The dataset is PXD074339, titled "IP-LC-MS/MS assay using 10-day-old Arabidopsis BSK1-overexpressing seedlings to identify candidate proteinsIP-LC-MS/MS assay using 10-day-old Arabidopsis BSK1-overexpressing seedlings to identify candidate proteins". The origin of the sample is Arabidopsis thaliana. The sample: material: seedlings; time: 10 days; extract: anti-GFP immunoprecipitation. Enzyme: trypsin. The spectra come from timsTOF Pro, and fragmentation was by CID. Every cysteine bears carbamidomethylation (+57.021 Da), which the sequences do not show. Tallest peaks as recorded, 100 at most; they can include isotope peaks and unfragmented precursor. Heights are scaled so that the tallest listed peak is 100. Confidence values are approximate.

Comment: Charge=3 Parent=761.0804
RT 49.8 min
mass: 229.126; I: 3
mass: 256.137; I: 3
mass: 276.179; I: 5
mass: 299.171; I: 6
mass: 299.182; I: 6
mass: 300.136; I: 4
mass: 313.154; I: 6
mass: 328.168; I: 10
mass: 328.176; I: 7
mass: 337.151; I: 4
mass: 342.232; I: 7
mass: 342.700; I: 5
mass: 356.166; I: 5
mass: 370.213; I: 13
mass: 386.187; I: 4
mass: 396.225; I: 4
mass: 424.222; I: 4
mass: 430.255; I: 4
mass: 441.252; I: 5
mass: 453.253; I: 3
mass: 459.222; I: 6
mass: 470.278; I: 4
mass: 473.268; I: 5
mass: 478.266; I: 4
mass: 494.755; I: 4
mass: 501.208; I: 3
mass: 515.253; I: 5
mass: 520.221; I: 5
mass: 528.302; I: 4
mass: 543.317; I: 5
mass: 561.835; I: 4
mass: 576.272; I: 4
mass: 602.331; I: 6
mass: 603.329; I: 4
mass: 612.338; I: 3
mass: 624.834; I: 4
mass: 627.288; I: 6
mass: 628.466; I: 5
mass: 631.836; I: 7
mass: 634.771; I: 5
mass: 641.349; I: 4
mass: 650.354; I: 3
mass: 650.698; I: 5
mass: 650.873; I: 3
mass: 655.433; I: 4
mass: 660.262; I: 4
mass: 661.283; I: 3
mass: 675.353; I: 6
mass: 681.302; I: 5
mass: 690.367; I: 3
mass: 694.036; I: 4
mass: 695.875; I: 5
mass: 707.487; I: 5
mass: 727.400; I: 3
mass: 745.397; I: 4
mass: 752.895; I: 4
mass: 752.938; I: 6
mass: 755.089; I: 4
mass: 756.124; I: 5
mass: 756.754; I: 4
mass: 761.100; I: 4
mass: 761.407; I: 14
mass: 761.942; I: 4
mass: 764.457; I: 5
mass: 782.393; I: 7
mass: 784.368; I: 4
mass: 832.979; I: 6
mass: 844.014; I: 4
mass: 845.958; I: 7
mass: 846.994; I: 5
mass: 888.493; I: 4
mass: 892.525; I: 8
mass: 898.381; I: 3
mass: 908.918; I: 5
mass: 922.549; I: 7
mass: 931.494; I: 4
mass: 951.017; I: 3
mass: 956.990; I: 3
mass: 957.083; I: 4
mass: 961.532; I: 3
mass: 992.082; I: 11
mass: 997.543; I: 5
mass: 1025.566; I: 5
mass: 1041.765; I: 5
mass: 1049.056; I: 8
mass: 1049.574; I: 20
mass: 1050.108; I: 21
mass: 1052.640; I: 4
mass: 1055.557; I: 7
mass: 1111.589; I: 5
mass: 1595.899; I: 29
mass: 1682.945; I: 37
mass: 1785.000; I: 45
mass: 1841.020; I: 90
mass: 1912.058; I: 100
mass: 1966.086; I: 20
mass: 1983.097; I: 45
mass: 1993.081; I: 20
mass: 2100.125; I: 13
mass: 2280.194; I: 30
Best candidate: ALNAAGTSAILRLPENSPTWAK (prob. 0.90)
Mods: none; Molecular formula: C101H165N29O31; Monoisotopic mass: 2280.2226 Da; Precursor mass error: -1.4 ppm; Measured neutral mass: 2280.219 Da
Peak identities: y5 (602.331) | y9²⁺ (515.253) | y14 (1595.899) | y15 (1682.945) | y17 (1841.020) | y18 (1912.058) | y19 (1983.097) | y20²⁺ (1049.056) | b3 (299.171) | b4 (370.213) | b5 (441.252) | y11-NH3²⁺ (641.349) | y15-H2O²⁺ (832.979) | y19-NH3 (1966.086) | b5-NH3 (424.222) | precursor-H2O³⁺ (755.089) | y5 iso1 (603.329)